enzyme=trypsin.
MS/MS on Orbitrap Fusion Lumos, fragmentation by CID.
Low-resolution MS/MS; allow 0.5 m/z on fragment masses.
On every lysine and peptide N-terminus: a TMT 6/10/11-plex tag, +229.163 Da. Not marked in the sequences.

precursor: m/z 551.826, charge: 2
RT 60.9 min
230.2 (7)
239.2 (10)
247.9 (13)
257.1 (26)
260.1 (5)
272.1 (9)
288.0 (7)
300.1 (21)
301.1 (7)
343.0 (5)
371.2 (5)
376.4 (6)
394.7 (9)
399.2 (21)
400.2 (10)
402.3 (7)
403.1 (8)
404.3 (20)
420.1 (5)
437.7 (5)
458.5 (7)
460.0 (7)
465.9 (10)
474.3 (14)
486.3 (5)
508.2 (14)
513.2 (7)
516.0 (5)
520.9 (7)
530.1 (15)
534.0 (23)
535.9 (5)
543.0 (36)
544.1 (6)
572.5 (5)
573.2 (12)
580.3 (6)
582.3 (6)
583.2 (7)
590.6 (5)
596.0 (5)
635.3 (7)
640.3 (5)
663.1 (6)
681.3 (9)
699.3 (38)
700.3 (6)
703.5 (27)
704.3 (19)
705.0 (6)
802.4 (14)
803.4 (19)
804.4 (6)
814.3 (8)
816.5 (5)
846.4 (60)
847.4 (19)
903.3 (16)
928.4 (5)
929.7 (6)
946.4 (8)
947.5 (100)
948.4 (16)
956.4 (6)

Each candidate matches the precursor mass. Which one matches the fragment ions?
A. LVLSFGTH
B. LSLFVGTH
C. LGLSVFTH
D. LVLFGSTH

(C)
b and y ions with a match: 4 for A, 5 for B, 10 for C and 4 for D.

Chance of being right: 0.98
Assignments:
y2	257.1
y3	404.3
b3	513.2
prec-18^2	543.0
b4-18	582.3
b5-18	681.3
b5	699.3
b5+i	700.3
y6	703.5
b6	846.4
b6+i	847.4
b7	947.5
b7+i	948.4